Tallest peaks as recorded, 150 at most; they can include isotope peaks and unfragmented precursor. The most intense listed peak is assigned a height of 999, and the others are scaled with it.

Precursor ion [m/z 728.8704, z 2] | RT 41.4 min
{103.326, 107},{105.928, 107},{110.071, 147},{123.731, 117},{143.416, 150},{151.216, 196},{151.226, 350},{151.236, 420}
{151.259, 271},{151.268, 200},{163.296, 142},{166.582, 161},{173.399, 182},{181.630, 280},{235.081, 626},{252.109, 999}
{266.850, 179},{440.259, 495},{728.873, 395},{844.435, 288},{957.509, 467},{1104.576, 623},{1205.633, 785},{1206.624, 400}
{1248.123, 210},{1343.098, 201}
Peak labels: y4 440.259, y7 +QFE 844.435, y8 +I 957.509, y9 +F 1104.576, y10 +T 1205.633, b2 +NH 252.109, b2-NH3 235.081, prec²⁺ 728.873, immonium H 110.071
Best match: NHTFIQFEPAPR (good)
Mods: none | Elemental formula: C67H97N19O18 | Theoretical neutral mass: 1455.7259 Da | Mass error: +0.2 ppm | Share of listed intensity explained: 57% | Bond coverage: 5 of 11 | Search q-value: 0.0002 | Observed mass: 1455.726 Da

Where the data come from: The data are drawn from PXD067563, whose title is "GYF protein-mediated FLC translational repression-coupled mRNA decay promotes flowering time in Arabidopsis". The biological source of the sample is Arabidopsis thaliana. Sample conditions: material: seedlings; time: 1 week old; genotype: gyf-1 complemented with pGYF1-GYF1-GFP; treatment: GFP-Trap pull-down; extract: GFP-Trap immunoprecipitate, on-bead digest. The sample was digested using trypsin. Precursors were fragmented using HCD; instrument: Orbitrap Eclipse.